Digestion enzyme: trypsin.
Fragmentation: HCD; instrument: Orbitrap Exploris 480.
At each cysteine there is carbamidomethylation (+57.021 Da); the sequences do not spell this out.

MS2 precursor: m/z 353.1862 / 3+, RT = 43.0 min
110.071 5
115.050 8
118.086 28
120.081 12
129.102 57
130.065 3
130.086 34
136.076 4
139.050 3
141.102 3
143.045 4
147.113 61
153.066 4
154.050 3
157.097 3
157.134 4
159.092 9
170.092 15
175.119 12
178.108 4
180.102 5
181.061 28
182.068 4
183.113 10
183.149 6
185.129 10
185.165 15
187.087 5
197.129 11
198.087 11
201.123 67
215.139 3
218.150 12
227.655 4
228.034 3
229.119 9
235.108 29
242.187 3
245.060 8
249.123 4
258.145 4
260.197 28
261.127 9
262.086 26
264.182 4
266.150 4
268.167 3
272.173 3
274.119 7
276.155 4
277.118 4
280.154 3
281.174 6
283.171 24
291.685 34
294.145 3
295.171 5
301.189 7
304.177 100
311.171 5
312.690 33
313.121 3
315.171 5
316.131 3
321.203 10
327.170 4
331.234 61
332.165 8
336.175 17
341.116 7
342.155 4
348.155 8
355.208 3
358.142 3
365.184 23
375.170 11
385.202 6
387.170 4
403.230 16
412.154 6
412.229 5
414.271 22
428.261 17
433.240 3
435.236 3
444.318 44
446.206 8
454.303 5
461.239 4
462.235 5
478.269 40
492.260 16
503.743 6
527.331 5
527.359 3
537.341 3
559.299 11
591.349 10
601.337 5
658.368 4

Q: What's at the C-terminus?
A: Lysine, K.

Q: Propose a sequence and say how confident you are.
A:
#1 GGGVEVFGHAK: confident

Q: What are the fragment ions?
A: 110.07 [imm H], 115.05 [b_2], 120.08 [imm F], 129.10 [y_1-H2O], 130.09 [y_1-NH3], 147.11 [y_1], 178.11 [y_3(2+)], 201.12 [y_2-NH3], 218.15 [y_2], 280.15 [y_5(2+)], 315.17 [y_9(3+)], 342.16 [int. FGH], 355.21 [y_3], 385.20 [y_7-H2O(2+)], 412.23 [y_4], 559.30 [y_5], 658.37 [y_6]